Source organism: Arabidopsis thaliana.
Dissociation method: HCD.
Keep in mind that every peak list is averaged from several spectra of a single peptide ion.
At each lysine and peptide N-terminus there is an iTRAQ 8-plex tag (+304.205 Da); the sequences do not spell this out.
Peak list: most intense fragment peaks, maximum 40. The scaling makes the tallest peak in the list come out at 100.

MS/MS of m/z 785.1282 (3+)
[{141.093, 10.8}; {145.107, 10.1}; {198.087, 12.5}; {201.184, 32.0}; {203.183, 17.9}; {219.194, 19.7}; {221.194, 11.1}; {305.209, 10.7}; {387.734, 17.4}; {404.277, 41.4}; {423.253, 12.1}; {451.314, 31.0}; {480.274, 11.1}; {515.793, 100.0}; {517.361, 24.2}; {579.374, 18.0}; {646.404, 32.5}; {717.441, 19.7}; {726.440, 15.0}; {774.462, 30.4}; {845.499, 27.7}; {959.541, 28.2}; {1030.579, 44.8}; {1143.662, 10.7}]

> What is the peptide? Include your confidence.
1) VIEAGANALVAGSAVFGAK - 0.99

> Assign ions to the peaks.
y1 (451.314) | y3 (579.374) | y4 (726.440) | b1 (404.277) | b2 (517.361) | b3 (646.404) | b4 (717.441) | b5 (774.462) | b6 (845.499) | b7 (959.541) | b8 (1030.579) | b9 (1143.662) | whole tag (305.209)